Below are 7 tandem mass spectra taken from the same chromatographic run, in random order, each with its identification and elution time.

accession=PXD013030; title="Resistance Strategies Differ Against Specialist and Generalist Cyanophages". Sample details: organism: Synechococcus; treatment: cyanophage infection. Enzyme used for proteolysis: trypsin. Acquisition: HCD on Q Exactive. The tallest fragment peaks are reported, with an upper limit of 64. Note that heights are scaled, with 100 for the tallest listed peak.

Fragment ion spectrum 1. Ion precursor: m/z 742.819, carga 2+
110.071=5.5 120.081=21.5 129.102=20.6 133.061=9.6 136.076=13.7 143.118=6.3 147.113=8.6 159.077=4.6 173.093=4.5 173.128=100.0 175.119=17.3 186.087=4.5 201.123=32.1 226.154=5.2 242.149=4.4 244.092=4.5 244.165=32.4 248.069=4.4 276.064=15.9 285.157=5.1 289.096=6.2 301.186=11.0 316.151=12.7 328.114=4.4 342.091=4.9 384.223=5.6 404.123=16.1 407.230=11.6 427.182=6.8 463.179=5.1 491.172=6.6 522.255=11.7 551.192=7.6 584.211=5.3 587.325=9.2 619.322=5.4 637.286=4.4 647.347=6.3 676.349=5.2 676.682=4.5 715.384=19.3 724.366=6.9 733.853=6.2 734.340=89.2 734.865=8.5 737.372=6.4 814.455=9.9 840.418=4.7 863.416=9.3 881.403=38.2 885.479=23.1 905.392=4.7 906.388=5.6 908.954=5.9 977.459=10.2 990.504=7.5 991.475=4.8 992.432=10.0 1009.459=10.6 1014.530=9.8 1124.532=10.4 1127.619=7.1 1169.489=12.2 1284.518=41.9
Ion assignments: 147.11 = y1+ +K, 244.17 = y2+ +P, 407.23 = y3+ +Y, 522.26 = y4+ +D, 637.29 = y5+ +D, 734.34 = y6+ +P, 881.40 = y7+ +F, 1009.46 = y8+ +Q, 1169.49 = y9+ +C[Carbamidomethyl], 1284.52 = y10+ +D, 201.12 = b2+ +TV, 316.15 = b3+ +D, 129.10 = y1-H2O+, 226.15 = y2-H2O+, 992.43 = y8-NH3+, 173.13 = a2+, 248.07 = int. DC[Carbamidomethyl]-CO, 276.06 = int. DC[Carbamidomethyl], 289.10 = int. C[Carbamidomethyl]Q, 328.11 = int. PDD, 404.12 = int. DC[Carbamidomethyl]Q, 551.19 = int. DC[Carbamidomethyl]QF, 120.08 = Imm-F, 136.08 = Imm-Y
Interpretation: TVDC[Carbamidomethyl]QFPDDYPK
ID confidence: 0.99
RT (min): 116.9

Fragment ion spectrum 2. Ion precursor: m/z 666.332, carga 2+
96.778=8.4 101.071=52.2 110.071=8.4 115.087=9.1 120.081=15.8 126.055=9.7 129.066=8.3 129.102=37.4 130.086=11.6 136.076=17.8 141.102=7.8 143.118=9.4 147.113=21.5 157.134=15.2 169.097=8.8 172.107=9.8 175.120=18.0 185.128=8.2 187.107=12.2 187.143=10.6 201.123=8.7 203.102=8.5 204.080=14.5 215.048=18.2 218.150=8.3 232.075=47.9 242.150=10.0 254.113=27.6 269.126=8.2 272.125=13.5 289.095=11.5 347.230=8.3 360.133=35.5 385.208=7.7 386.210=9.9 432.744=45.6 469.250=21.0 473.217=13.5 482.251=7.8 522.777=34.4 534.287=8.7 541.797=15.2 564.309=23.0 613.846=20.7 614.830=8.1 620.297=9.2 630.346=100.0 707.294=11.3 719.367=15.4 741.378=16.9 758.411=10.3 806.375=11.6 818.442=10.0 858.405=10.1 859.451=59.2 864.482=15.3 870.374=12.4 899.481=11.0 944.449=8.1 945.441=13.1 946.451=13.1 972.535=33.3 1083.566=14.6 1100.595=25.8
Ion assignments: 147.11 = y1+ +K, 347.23 = y3+ +SL, 630.35 = y6+ +PGE, 859.45 = y8+ +TQ, 972.54 = y9+ +L, 1100.60 = y10+ +Q, 232.08 = b2+ +AC[Carbamidomethyl], 360.13 = b3+ +Q, 473.22 = b4+ +L, 129.10 = y1-H2O+, 130.09 = y1-NH3+, 741.38 = y7-NH3+, 1083.57 = y10-NH3+, 541.80 = y10-H2O++, 204.08 = a2+, 101.07 = Imm-Q
Interpretation: AC[Carbamidomethyl]QLTQPGESLK
ID confidence: 0.99
RT (min): 90.5

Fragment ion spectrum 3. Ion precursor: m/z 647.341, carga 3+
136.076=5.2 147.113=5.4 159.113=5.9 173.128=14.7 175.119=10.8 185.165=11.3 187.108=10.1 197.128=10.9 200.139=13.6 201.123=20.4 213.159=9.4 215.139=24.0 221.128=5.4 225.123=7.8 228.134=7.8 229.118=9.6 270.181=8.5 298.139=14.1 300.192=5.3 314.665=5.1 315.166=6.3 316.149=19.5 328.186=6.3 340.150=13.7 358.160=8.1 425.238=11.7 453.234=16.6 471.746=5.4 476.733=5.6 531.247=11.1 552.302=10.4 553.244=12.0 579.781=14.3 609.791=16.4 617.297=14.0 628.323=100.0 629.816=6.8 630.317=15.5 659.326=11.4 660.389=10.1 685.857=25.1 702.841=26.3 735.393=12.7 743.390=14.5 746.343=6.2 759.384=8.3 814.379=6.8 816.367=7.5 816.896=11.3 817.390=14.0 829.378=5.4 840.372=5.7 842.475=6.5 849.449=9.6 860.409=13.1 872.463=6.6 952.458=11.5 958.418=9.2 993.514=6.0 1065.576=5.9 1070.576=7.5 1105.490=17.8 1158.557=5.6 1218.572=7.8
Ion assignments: 175.12 = y1+ +R, 628.32 = y5+, 314.67 = y5++, 814.38 = y7+ +AD, 471.75 = y8++ +K, 1158.56 = y10+ +SE, 579.78 = y10++, 685.86 = y12++ +LV, 735.39 = y13++ +V, 849.45 = y15++ +DL, 358.16 = b3+ +ELD, 225.12 = b2-H2O+, 340.15 = b3-H2O+, 453.23 = b4-H2O+, 552.30 = b5-H2O+, 215.14 = a2+, 298.14 = int. VSE-H2O, 300.19 = int. LVS, 315.17 = int. KAD, 316.15 = int. VSE, 328.19 = int. DLV
Interpretation: ELDLVLVSEKADPPVC[Carbamidomethyl]R
ID confidence: 0.99
RT (min): 161.3

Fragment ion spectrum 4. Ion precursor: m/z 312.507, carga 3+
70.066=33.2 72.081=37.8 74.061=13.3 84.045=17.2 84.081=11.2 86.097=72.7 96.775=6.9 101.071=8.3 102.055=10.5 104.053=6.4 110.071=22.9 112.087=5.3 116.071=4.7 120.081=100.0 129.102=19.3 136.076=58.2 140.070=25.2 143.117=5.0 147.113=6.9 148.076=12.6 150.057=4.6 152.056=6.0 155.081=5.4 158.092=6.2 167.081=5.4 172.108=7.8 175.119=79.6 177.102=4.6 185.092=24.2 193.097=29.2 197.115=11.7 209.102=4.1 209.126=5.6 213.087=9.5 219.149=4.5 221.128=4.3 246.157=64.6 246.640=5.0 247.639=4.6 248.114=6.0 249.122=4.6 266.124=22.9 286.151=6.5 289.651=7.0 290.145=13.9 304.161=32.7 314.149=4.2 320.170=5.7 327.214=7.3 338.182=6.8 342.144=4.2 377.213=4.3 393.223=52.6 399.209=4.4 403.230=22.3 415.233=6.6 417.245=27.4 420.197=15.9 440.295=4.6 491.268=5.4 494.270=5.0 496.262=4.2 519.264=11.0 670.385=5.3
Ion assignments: 175.12 = y1+ +R, 304.16 = y2+ +E, 417.25 = y3+ +I, 209.13 = y3++, 670.39 = y6+ +PGV, 266.12 = b3+ +GAH, 420.20 = b5+ +PG, 519.26 = b6+ +V, 158.09 = y1-NH3+, 286.15 = y2-H2O+, 248.11 = b3-H2O+, 101.07 = a2+, 491.27 = a6+, 70.07 = Imm-P, 72.08 = Imm-V, 84.05 = Imm-E-H2O, 86.10 = Imm-L/I, 102.06 = Imm-E, 110.07 = Imm-H, 112.09 = Imm-R-NH3
Interpretation: GAHPGVIER
ID confidence: 0.99
RT (min): 48.8

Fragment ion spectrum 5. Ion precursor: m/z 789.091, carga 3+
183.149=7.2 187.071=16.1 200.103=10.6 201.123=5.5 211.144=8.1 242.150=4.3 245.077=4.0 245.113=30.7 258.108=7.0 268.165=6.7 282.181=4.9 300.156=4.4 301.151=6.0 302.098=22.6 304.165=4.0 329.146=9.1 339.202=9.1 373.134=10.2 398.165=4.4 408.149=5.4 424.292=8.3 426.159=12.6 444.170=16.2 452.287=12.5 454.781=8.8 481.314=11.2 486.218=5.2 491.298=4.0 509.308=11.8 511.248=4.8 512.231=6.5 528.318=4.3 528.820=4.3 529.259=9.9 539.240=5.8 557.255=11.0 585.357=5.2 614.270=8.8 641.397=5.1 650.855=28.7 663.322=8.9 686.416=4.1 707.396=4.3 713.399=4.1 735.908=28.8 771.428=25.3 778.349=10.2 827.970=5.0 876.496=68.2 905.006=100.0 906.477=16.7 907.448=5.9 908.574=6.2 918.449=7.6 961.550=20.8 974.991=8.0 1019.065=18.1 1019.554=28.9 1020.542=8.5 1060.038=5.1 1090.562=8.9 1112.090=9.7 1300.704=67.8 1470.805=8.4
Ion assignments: 663.32 = y5+, 778.35 = y6+ +D, 1090.56 = y9+ +AIK, 1300.70 = y11+ +PL, 650.86 = y11++, 707.40 = y12++ +L, 1470.81 = y13+ +G, 735.91 = y13++, 771.43 = y14++ +A, 827.97 = y15++ +L, 876.50 = y16++ +P, 905.01 = y17++ +G, 961.55 = y18++ +L, 1019.07 = y19++ +D, 1112.09 = y21++ +GE, 200.10 = b3+ +AAG, 329.15 = b4+ +E, 444.17 = b5+ +D, 557.26 = b6+ +L, 614.27 = b7+ +G, 426.16 = b5-H2O+, 539.24 = b6-H2O+, 301.15 = a4+, 529.26 = a6+, 183.15 = int. PL-CO, 187.07 = int. GE, 211.14 = int. PL, 242.15 = int. LAG, 245.08 = int. ED, 258.11 = int. AGE, 268.17 = int. LGP, 282.18 = int. PLA, 302.10 = int. GED, 339.20 = int. GPLA, 373.13 = int. AGED, 452.29 = int. PLAGL
Interpretation: AAGEDLGPLAGLPLAIKDNLC[Carbamidomethyl]TR
ID confidence: 0.99
RT (min): 213.0

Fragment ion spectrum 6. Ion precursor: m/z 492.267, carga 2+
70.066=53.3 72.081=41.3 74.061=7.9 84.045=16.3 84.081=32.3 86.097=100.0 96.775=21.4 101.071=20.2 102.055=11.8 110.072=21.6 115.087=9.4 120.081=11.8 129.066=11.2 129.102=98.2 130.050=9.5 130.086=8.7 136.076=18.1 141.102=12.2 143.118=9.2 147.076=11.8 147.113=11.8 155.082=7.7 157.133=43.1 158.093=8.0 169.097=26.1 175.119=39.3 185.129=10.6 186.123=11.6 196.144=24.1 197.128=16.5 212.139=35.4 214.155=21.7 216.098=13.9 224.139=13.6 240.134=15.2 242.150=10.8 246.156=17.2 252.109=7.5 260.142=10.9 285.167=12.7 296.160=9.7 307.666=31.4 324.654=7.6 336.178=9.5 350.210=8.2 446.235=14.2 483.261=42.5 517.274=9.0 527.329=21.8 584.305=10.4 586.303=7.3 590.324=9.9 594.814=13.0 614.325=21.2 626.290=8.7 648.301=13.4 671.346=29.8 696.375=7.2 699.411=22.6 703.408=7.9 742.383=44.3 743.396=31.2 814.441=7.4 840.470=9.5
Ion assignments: 175.12 = y1+ +R, 246.16 = y2+ +A, 446.24 = y4+ +AE, 517.27 = y5+ +A, 614.33 = y6+ +P, 307.67 = y6++, 671.35 = y7+ +G, 336.18 = y7++, 742.38 = y8+ +A, 242.15 = b2+ +QL, 158.09 = y1-NH3+, 224.14 = b2-H2O+, 296.16 = b3-NH3+, 101.07 = a1+, 214.16 = a2+, 483.26 = p-H2O++, 240.13 = int. PAA, 70.07 = Imm-P, 84.05 = Imm-E-H2O, 86.10 = Imm-L/I, 102.06 = Imm-E
Interpretation: QLAGPAAEAR
ID confidence: 0.99
RT (min): 61.1

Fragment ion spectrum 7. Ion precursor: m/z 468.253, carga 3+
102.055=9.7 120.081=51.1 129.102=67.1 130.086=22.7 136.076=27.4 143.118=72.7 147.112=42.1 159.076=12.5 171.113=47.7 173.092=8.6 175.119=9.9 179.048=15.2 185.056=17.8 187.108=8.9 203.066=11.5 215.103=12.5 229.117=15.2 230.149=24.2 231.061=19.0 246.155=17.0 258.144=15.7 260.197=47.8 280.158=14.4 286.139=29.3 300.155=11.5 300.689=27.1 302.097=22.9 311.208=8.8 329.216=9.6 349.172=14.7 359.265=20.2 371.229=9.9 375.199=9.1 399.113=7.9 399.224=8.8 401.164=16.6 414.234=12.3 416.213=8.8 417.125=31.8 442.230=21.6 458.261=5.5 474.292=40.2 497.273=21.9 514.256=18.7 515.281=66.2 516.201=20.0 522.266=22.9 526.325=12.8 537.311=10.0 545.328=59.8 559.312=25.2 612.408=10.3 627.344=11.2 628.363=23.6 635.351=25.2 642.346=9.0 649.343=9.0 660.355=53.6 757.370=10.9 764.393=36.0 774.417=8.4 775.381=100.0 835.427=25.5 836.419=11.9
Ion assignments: 147.11 = y1+ +K, 260.20 = y2+ +L, 359.27 = y3+ +V, 474.29 = y4+ +D, 545.33 = y5+ +A, 660.36 = y6+ +D, 775.38 = y7+ +D, 230.15 = b2+ +TK, 329.22 = b3+ +V, 458.26 = b4+ +E, 515.28 = b5+ +G, 258.14 = b5++, 628.36 = b6+ +I, 129.10 = y1-H2O+, 130.09 = y1-NH3+, 642.35 = y6-H2O+, 757.37 = y7-H2O+, 311.21 = b3-H2O+, 497.27 = b5-H2O+, 286.14 = int. VEG, 300.16 = int. EGI, 302.10 = int. DDA, 399.22 = int. VEGI, 401.16 = int. GIDD, 414.23 = int. KVEG, 417.13 = int. DDAD, 102.06 = Imm-E
Interpretation: TKVEGIDDADVLK
ID confidence: 0.99
RT (min): 112.8